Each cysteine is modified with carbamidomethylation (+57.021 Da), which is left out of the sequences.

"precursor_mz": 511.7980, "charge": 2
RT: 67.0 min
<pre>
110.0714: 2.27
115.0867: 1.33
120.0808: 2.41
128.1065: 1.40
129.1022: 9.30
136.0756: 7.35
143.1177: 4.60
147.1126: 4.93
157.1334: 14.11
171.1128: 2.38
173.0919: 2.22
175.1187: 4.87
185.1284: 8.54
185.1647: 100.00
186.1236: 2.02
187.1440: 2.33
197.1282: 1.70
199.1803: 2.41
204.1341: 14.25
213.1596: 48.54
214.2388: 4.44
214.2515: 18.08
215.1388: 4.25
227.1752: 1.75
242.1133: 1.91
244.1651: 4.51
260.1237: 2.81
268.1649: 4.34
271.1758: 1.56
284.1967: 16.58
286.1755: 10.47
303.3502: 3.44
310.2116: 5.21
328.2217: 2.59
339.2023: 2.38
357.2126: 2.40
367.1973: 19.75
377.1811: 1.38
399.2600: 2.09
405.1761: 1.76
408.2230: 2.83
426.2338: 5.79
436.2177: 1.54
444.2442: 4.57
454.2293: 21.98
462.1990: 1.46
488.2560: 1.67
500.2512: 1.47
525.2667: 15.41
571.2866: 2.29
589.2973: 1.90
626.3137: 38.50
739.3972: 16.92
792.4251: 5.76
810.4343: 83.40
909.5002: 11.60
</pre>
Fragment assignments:
m/z 129.1022: y1-H2O
m/z 136.0756: imm(Y)
m/z 143.1177: VA-CO internal
m/z 147.1126: y1
m/z 157.1334: AI-CO internal
m/z 171.1128: VA internal
m/z 173.0919: TA internal
m/z 185.1284: AI internal
m/z 185.1647: a2
m/z 186.1236: y2-H2O
m/z 187.1440: IT-CO internal
m/z 197.1282: IT-H2O internal
m/z 204.1341: y2
m/z 213.1596: b2
m/z 215.1388: IT internal
m/z 242.1133: TAS-H2O internal
m/z 260.1237: TAS internal
m/z 268.1649: AIT-H2O internal
m/z 284.1967: b3
m/z 286.1755: AIT internal
m/z 357.2126: AITA internal
m/z 367.1973: y3
m/z 436.2177: y4-H2O
m/z 454.2293: y4
m/z 525.2667: y5
m/z 626.3137: y6
m/z 739.3972: y7
m/z 792.4251: y8-H2O
m/z 810.4343: y8
m/z 909.5002: y9
Putative peptide: IVAITASYGK
Confidence: 99%
PTMs: none; Chemical formula: C47H79N11O14; Mass error: +0.6 ppm; Cleavages seen: 9 of 9; Protein match: D-alanyl-d-alanine-adding enzyme (NAMH_0943, B9L9N7); Residues: 154-163; Observed mass: 1021.581 Da

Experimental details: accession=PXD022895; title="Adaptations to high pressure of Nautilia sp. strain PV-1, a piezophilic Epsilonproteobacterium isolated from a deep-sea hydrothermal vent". The sample was obtained from Nautilia sp. PV-1. Recorded for this sample: strain: PV-1; material: cells; genome: NZ_CP026530. Protease: trypsin. These spectra were measured on Q Exactive HF.